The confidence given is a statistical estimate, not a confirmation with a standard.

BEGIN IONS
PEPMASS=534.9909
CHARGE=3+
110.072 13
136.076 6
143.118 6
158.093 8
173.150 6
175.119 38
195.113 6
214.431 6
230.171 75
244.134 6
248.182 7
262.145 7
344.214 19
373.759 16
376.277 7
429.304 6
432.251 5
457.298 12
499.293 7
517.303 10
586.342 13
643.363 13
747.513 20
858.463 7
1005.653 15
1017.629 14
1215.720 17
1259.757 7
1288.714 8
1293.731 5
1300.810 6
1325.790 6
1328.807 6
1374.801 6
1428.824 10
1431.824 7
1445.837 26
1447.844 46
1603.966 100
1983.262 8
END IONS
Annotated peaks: 175.119 = y1 +R, 373.759 = y4(2+) +K[+229.1629]LT, 1017.629 = y7 +GVD, 1259.757 = y9 +IE, 344.214 = b1 +[+229.1629]-N, 457.298 = b2 +I, 586.342 = b3 +E, 643.363 = b4 +G, 158.093 = y1-17, 429.304 = a2, 230.171 = tag ion
Ranked matches:
- [+229.1629]-NIEGVDK[+229.1629]LTR (secure, 99%)
Modifications: a TMT 6/10/11-plex tag on the N-terminus and a TMT 6/10/11-plex tag on K7
Monoisotopic mass: 1601.9507 Da
Mass error: +0.1 ppm
Bond coverage: 6 of 9
Residues the ladder does not order: V5-D6, K7-T9

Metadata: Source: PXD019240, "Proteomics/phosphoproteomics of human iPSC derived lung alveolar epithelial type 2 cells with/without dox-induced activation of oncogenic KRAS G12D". Organism of origin: Homo sapiens. Experimental condition: strain: iPSC line with NKX2-1 GFP and SFTPC tdTomato reporters; material: iPSC-derived alveolar epithelial type 2 cells; genotype: doxycycline-inducible KRAS G12D in AAVS1; extract: whole proteome; tmt mix: doxycycline vs vehicle. Proteolysis: trypsin. Spectra were acquired on Q Exactive HF-X. Where isotope peaks gave a fragment's charge, it was converted to its singly charged m/z.